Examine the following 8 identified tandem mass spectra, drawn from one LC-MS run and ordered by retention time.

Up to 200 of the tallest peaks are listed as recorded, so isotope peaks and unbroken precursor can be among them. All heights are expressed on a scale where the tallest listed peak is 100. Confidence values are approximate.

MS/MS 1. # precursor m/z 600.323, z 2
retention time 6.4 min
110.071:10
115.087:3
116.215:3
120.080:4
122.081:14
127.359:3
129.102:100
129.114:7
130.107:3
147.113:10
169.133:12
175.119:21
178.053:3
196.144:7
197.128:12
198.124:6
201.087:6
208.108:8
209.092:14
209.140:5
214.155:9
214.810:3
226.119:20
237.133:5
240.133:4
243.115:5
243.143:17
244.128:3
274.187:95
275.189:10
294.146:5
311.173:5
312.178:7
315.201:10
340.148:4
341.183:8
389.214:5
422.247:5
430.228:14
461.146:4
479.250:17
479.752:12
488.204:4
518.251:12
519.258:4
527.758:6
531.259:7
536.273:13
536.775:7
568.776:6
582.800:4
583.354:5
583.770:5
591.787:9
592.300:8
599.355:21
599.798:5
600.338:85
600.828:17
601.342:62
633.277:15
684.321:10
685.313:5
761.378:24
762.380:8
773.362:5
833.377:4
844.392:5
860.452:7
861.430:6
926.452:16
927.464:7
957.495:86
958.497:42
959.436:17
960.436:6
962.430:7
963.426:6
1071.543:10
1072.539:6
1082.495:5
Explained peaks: y1 (175.119), y2 (274.187), y3 (389.214), y4 (518.251), y5 (633.277), y6 (761.378), y7 (860.452), y8 (957.495), y8^2 (479.250), y9 (1071.543), y9^2 (536.273), b2 (243.143), b8 (926.452), y9-NH3^2 (527.758), b2-NH3 (226.119), b4-NH3 (422.247), PV-CO internal (169.133), PV internal (197.128), KD internal (244.128), NPV internal (311.173), PVKDED internal (684.321), imm. R (129.114), y2 iso1 (275.189), y8^2 iso1 (479.752), y4 iso1 (519.258), y9^2 iso1 (536.775), y6 iso1 (762.380), y8 iso1 (958.497), y9 iso1 (1072.539)
Candidate: KNPVKDEDVR 99%

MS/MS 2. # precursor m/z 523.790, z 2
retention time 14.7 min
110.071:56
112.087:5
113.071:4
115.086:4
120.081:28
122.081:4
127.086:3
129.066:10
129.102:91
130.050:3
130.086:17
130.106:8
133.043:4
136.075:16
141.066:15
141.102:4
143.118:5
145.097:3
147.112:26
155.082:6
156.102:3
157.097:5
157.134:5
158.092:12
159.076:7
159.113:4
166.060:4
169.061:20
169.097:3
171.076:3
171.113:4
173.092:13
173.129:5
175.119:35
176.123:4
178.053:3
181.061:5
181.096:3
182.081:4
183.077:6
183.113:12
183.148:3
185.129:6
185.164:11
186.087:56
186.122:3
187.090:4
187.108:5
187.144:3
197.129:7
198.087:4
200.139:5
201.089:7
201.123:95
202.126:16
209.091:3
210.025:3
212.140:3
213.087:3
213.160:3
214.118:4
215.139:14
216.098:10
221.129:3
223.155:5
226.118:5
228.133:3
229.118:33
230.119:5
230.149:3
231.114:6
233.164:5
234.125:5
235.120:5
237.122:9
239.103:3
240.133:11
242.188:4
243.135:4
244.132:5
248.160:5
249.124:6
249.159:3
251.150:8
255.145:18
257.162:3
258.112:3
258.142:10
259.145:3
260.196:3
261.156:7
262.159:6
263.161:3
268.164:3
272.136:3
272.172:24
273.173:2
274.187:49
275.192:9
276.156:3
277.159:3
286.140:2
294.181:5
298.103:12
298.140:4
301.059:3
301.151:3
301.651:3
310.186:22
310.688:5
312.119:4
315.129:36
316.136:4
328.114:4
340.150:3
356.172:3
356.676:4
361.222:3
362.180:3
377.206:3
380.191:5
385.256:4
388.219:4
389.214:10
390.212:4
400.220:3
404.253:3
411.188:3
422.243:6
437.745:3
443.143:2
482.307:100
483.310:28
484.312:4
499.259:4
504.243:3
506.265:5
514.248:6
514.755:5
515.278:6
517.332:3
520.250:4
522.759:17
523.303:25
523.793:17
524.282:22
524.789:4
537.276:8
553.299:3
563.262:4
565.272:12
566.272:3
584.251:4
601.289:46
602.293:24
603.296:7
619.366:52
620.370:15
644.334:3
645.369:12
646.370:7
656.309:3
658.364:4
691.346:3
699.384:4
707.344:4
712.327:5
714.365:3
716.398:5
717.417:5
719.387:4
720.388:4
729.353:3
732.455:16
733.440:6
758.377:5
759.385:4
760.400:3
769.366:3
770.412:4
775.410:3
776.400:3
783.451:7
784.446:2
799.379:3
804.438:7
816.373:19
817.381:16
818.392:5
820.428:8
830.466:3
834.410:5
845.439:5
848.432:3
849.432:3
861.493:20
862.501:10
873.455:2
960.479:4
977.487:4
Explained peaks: y1 (175.119), y2 (272.172), y3 (385.256), y4 (482.307), y5 (619.366), y5^2 (310.186), y6 (732.455), y7 (861.493), b2 (186.087), b3 (315.129), b5 (565.272), b7 (775.410), y2-NH3 (255.145), y7-H2O^2 (422.243), b2-NH3 (169.061), b3-NH3 (298.103), b4-NH3 (411.188), b7-NH3 (758.377), a2 (158.092), a5 (537.276), precursor-NH3^2 (515.278), precursor^2 (523.793), EIH-H2O internal (362.180), EIH internal (380.191), imm. H (110.071), imm. R-NH3 (112.087), y1 iso1 (176.123), b2 iso1 (187.090), y2 iso1 (273.173), y5^2 iso1 (310.688), b3 iso1 (316.136), y4 iso1 (483.310), y4 iso2 (484.312), b5 iso1 (566.272), y5 iso1 (620.370), b7-NH3 iso1 (759.385), y7 iso1 (862.501)
Candidate: GQEIHPIPR 99%

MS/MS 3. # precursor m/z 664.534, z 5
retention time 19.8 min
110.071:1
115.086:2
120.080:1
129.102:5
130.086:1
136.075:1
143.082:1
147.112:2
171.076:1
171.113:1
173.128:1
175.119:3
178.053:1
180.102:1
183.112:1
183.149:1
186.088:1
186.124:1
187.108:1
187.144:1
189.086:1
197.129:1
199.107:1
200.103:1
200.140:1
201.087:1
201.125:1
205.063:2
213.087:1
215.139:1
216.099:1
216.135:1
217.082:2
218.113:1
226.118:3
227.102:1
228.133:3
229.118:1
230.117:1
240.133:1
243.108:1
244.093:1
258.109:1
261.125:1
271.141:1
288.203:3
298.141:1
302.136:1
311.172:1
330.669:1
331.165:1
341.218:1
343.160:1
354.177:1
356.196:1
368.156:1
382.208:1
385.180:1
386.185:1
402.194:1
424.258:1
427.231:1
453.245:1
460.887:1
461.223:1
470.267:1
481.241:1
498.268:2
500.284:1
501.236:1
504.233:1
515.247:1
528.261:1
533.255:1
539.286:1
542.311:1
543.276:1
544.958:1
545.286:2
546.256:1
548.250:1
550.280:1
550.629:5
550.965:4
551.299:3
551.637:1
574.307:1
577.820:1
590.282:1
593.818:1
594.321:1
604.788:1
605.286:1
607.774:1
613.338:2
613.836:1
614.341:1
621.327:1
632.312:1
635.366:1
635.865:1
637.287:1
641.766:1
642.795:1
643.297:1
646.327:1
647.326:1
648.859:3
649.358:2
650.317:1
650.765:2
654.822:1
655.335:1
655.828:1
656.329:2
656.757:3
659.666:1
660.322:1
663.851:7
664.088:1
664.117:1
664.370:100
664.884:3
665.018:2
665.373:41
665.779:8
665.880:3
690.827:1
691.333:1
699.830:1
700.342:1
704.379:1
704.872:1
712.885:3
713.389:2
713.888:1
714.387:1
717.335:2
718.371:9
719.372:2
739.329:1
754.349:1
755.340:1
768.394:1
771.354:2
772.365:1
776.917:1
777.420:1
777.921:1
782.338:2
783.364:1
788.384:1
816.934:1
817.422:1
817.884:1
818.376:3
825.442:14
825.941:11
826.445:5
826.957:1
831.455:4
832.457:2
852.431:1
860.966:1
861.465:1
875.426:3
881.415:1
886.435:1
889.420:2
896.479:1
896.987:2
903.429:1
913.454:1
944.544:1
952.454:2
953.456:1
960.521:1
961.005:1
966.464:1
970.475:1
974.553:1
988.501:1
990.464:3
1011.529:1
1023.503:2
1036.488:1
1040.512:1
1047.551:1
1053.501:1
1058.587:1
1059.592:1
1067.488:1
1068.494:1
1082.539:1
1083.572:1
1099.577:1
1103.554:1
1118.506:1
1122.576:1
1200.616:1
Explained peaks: y1 (175.119), y11^2 (577.820), y12^2 (613.338), y13^2 (648.859), y14^2 (712.885), y15^2 (776.917), y16^2 (825.442), y16^3 (550.629), y17^2 (860.966), y17^3 (574.307), y18^2 (896.479), y19^2 (961.005), y20^2 (1011.529), b2 (217.082), b5 (546.256), b6 (643.297), b7 (771.354), b14^2 (699.830), y14-NH3^2 (704.379), y15-NH3^2 (768.394), y16-NH3^2 (816.934), b7-NH3 (754.349), b12-H2O^2 (604.788), b14-H2O^2 (690.827), b15-H2O^2 (755.340), a2 (189.086), AAG internal (200.103), AAP internal (240.133), QAA internal (271.141), PEA internal (298.141), ATE internal (302.136), AEAA internal (343.160), PQQ internal (354.177), SKNP internal (427.231), y16^3 iso1 (550.965), y16^3 iso2 (551.299), y16^3 iso3 (551.637), b12-H2O^2 iso1 (605.286), y12^2 iso1 (613.836), y12^2 iso2 (614.341), y13^2 iso1 (649.358), b14-H2O^2 iso1 (691.333), y14^2 iso1 (713.389), y14^2 iso2 (713.888), y14^2 iso3 (714.387), y15^2 iso1 (777.420), y15^2 iso2 (777.921), y16^2 iso1 (825.941), y16^2 iso2 (826.445), y17^2 iso1 (861.465), y18^2 iso1 (896.987)
Candidate: TDSKNPQPEASAATEAAPQQAAQAEAAGKPARR 90%

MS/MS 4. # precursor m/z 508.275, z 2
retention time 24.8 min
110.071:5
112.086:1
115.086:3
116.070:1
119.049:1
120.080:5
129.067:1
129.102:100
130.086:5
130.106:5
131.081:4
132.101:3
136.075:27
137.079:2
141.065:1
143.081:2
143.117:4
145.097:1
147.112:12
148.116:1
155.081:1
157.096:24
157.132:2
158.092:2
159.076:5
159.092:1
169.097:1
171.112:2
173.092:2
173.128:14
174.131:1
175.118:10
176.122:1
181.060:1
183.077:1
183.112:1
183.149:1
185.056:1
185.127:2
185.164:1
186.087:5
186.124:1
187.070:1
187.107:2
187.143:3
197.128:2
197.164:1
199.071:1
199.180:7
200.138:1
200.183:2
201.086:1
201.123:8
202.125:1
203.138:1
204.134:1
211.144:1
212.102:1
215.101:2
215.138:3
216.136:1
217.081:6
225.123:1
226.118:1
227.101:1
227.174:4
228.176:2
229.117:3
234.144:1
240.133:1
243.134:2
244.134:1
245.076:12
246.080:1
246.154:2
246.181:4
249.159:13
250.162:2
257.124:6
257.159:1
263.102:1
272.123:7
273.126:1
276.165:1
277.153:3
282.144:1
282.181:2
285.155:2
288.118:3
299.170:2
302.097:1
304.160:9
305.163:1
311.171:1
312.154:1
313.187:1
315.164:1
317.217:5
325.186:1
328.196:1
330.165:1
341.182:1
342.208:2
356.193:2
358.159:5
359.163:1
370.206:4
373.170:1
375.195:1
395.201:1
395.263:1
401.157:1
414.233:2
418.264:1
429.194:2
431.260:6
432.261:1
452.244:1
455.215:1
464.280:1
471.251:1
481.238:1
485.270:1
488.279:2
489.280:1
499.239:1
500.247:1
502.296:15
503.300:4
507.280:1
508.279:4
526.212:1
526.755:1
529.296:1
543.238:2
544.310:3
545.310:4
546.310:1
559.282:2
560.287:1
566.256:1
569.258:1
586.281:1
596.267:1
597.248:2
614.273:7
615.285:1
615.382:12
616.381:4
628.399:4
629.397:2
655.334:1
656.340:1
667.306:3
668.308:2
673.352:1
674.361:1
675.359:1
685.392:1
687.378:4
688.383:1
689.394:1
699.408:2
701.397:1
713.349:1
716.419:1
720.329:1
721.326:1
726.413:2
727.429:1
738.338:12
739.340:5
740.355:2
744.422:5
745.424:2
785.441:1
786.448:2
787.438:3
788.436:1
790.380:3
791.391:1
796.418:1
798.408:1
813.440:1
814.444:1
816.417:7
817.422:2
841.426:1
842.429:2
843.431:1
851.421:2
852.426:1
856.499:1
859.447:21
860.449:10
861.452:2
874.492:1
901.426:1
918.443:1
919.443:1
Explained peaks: y1 (147.112), y2 (246.181), y3 (317.217), y4 (431.260), y5 (502.296), y6 (615.382), y7 (744.422), y8 (859.447), b2 (157.096), b3 (272.123), y1-NH3 (130.086), y4-NH3 (414.233), y5-NH3 (485.270), y7-H2O (726.413), y8-NH3 (842.429), y9-NH3^2 (471.251), b9-H2O (851.421), a2 (129.102), AV-CO internal (143.117), LA-CO internal (157.132), AN-CO internal (158.092), AV internal (171.112), LA internal (185.127), AN internal (186.087), VD-CO internal (187.107), VD internal (215.101), EL-CO internal (215.138), DE-CO internal (217.081), EL-H2O internal (225.123), EL internal (243.134), DE internal (245.076), ANA internal (257.124), NAV internal (285.155), LAN internal (299.170), ANAV internal (356.193), DEL internal (358.159), LANA internal (370.206), DELA internal (429.194), a2 iso1 (130.106), y1 iso1 (148.116), DE internal iso1 (246.080), b3 iso1 (273.126), DEL internal iso1 (359.163), y4 iso1 (432.261), y5 iso1 (503.300), y6 iso1 (616.381), y7 iso1 (745.424), y8-NH3 iso1 (843.431), b9-H2O iso1 (852.426), y8 iso1 (860.449), y8 iso2 (861.452)
Candidate: GVDELANAVK 99%

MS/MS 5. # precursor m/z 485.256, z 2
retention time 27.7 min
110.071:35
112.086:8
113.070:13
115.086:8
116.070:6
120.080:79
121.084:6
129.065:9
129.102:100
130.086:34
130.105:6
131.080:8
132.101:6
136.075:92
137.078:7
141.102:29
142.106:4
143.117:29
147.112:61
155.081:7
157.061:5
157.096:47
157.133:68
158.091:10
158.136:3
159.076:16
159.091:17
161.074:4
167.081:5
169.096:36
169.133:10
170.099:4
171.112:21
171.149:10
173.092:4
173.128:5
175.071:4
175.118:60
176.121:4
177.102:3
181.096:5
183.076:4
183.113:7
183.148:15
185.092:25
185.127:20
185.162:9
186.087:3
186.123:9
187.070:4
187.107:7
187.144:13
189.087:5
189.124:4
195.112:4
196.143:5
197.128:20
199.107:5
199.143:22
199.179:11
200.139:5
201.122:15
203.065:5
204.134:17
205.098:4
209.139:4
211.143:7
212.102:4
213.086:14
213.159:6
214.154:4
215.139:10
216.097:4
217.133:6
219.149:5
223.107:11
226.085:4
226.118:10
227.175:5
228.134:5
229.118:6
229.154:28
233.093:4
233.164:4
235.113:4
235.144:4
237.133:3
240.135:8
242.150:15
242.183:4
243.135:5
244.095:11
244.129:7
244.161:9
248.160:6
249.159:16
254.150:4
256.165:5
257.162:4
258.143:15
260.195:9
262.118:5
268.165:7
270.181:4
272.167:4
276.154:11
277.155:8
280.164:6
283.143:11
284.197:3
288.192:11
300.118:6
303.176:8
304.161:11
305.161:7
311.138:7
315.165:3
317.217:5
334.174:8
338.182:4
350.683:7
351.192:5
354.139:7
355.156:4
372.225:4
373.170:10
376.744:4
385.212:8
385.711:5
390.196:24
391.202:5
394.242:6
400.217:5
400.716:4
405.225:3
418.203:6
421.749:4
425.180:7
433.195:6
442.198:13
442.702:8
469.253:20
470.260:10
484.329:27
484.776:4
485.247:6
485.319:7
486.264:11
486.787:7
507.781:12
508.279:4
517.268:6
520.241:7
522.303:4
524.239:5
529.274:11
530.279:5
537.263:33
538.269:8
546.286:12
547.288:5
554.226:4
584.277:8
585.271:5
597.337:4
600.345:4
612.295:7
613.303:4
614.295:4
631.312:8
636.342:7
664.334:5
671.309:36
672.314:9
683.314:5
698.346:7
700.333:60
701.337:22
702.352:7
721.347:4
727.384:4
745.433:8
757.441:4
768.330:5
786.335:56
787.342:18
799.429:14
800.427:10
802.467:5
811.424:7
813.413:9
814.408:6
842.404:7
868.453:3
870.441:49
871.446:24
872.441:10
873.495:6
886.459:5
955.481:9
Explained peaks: y1 (147.112), y2 (276.154), y3 (390.196), y4 (537.263), y5 (700.333), y6 (813.413), y7 (870.441), b2 (157.096), b3 (270.181), y1-NH3 (130.086), y2-H2O (258.143), y3-NH3 (373.170), y4-NH3 (520.241), a2 (129.102), a3 (242.183), GIY internal (334.174), YFN internal (425.180), YFNE internal (554.226), imm. F (120.080), imm. Y (136.075), imm. F iso1 (121.084), a2 iso1 (130.105), imm. Y iso1 (137.078), y3 iso1 (391.202), y4 iso1 (538.269), y5 iso1 (701.337), y7 iso1 (871.446)
Candidate: VGIYFNEK 99%

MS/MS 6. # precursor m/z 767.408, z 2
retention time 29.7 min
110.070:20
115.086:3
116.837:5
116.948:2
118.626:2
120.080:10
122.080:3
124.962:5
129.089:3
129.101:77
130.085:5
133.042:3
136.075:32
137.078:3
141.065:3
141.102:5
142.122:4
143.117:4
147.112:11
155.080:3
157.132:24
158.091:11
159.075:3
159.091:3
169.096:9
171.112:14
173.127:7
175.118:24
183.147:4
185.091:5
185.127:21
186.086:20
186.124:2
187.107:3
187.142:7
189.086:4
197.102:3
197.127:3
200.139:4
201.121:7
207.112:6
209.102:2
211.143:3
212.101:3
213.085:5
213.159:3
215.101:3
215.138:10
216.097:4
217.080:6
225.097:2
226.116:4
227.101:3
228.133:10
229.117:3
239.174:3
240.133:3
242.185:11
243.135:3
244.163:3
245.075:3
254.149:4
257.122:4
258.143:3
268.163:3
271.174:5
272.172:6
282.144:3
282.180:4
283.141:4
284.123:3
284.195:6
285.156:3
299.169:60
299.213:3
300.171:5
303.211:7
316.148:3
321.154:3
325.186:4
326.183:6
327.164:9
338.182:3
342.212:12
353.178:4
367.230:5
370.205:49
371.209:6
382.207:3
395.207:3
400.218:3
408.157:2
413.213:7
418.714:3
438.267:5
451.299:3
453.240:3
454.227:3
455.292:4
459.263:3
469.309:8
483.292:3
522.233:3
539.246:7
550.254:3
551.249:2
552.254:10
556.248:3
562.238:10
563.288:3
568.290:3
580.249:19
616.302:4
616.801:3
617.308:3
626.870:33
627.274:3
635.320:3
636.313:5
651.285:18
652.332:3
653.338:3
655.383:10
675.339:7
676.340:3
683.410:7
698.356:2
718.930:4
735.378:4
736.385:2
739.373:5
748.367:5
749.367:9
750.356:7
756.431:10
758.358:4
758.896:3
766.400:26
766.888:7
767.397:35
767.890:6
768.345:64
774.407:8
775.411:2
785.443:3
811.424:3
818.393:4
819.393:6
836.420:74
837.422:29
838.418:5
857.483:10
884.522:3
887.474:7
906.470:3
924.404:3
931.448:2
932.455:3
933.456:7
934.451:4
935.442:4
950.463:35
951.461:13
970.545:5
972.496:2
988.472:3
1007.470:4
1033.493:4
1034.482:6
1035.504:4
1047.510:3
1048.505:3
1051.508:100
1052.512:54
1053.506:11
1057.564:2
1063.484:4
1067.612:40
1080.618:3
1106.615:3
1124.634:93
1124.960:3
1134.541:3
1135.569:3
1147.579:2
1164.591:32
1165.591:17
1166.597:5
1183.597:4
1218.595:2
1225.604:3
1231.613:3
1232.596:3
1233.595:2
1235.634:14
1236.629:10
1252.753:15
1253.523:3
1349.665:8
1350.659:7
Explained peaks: y1 (175.118), y2 (338.182), y5 (652.332), y6 (739.373), y7 (836.420), y7^2 (418.714), y8 (950.463), y9 (1051.508), y10 (1164.591), y11 (1235.634), y12 (1349.665), y12^2 (675.339), b2 (185.127), b3 (299.169), b4 (370.205), b5 (483.292), y1-NH3 (158.091), y2-NH3 (321.154), y7-NH3 (819.393), y8-H2O (932.455), y9-H2O (1033.493), y9-NH3 (1034.482), y11-NH3 (1218.595), b3-NH3 (282.144), b4-NH3 (353.178), a2 (157.132), a3 (271.174), a4 (342.212), a5 (455.292), precursor^2 (767.397), SI-CO internal (173.127), PS internal (185.091), NA internal (186.086), IT-CO internal (187.142), IT-H2O internal (197.127), LN-CO internal (200.139), SI internal (201.121), NP internal (212.101), IT internal (215.138), TN internal (216.097), LN internal (228.133), NAIT internal (400.218), imm. Y (136.075), imm. Y iso1 (137.078), b3 iso1 (300.171), b4 iso1 (371.209), y7 iso1 (837.422), y8 iso1 (951.461), y9 iso1 (1052.512), y9 iso2 (1053.506), y10 iso1 (1165.591), y10 iso2 (1166.597), y11 iso1 (1236.629), y12 iso1 (1350.659)
Candidate: ALNAITNPSINSYR 99%

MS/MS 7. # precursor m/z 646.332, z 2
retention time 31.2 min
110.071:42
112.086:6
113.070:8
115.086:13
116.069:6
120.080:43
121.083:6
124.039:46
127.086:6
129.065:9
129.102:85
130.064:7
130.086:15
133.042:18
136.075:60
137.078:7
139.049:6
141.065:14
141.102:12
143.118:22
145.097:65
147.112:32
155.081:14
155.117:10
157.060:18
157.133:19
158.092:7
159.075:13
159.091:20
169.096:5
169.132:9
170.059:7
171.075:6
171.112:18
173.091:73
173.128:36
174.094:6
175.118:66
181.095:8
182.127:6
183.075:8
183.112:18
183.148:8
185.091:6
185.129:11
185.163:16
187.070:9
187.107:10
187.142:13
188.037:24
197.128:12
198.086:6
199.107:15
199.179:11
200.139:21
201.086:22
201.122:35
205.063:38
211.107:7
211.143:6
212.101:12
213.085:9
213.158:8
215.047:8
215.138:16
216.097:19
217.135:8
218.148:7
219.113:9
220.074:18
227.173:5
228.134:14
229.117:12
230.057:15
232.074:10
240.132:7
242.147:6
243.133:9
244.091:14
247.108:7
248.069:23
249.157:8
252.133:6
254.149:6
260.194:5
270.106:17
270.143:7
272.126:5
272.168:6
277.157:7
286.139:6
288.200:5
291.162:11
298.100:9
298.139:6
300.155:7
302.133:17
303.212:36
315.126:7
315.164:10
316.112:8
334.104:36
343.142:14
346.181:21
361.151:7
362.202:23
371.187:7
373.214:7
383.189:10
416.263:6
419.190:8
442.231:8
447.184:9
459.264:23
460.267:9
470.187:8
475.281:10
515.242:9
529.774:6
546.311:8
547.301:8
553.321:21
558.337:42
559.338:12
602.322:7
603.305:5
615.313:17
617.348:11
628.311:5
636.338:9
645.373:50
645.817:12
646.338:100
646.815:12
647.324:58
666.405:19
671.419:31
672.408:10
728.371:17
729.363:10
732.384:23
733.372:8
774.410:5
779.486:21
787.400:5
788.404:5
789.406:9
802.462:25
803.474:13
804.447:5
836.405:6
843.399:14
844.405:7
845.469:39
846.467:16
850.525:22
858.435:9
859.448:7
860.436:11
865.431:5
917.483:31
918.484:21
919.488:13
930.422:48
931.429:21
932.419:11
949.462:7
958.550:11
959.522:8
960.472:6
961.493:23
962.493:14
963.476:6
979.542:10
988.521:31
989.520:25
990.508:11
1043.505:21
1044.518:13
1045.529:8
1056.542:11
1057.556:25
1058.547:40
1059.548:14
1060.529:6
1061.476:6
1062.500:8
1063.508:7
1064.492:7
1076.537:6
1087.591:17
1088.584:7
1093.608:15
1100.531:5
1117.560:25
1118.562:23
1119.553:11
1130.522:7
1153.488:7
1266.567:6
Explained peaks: y1 (147.112), y3 (291.162), y4 (362.202), y5 (475.281), y8 (732.384), y9 (845.469), y10 (958.550), y11 (1087.591), b2 (205.063), b3 (334.104), b4 (447.184), y1-H2O (129.102), y1-NH3 (130.086), b2-CH4SO (141.065), b3-CH4SO (270.106), b4-CH4SO (383.189), a4 (419.190), y9 iso1 (846.467)
Candidate: GM[Oxidation]EILDAAIAGSK 90%

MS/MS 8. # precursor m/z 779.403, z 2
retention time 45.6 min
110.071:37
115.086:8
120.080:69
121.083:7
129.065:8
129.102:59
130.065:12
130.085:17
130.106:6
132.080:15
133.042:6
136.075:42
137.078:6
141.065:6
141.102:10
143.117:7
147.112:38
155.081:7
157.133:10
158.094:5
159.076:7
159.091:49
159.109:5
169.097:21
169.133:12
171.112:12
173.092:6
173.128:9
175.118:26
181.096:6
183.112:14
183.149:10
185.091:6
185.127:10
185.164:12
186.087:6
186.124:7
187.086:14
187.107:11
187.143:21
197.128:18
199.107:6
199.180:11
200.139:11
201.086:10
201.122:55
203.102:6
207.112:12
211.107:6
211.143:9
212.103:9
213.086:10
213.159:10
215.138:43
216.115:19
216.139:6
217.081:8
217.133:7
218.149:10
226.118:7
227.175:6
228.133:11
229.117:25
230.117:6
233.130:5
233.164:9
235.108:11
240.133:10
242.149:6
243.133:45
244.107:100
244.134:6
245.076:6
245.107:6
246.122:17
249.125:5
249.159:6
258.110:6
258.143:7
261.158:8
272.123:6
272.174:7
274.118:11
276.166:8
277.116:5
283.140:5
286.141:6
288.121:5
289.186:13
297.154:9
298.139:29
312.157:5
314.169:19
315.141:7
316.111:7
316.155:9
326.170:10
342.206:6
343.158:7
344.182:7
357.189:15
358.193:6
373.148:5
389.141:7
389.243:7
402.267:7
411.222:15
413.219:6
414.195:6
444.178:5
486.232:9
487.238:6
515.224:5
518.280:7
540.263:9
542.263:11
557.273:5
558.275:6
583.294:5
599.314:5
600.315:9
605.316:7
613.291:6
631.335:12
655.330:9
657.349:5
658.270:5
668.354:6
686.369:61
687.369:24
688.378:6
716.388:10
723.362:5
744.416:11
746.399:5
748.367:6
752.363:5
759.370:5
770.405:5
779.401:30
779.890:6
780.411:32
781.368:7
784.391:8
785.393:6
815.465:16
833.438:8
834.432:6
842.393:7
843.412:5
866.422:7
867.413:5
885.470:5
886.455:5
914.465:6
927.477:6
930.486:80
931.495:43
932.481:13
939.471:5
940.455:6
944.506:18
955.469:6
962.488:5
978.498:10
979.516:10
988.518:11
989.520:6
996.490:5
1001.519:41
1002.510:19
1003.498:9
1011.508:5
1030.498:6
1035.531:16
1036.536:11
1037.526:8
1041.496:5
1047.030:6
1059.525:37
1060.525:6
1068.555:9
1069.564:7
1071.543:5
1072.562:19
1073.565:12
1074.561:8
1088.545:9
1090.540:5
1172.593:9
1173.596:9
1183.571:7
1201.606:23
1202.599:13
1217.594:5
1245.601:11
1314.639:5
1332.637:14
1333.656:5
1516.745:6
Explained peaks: y1 (147.112), y4 (518.280), y6 (686.369), y7 (833.438), y8 (930.486), y9 (1001.519), y10 (1072.562), y11 (1201.606), b2 (244.107), b3 (357.189), b4 (486.232), b5 (557.273), y1-H2O (129.102), y1-NH3 (130.085), y2-H2O (258.143), y6-H2O (668.354), a2 (216.115), precursor^2 (779.401), AAP internal (240.133), EAA internal (272.123), PAE internal (298.139), IEA internal (314.169), PAEL internal (411.222), APFP internal (413.219), PAELE internal (540.263), PFPAE internal (542.263), imm. F (120.080), imm. W (159.091), imm. F iso1 (121.083), y1-H2O iso1 (130.106), b3 iso1 (358.193), y6 iso1 (687.369), y6 iso2 (688.378), y8 iso1 (931.495), y10 iso1 (1073.565), y10 iso2 (1074.561)
Candidate: GWIEAAPFPAELEK 99%

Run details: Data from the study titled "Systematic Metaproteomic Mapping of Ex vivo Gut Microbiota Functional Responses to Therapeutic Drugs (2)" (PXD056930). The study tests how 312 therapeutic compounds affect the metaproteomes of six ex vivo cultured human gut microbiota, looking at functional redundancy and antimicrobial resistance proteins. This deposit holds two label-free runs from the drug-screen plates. Recorded for this sample: organism: human gut metagenome; material: feces (ex vivo cultured gut microbiota). Enzyme used for proteolysis: trypsin. The measurements used Orbitrap Exploris 480 as the mass spectrometer and HCD for fragmentation.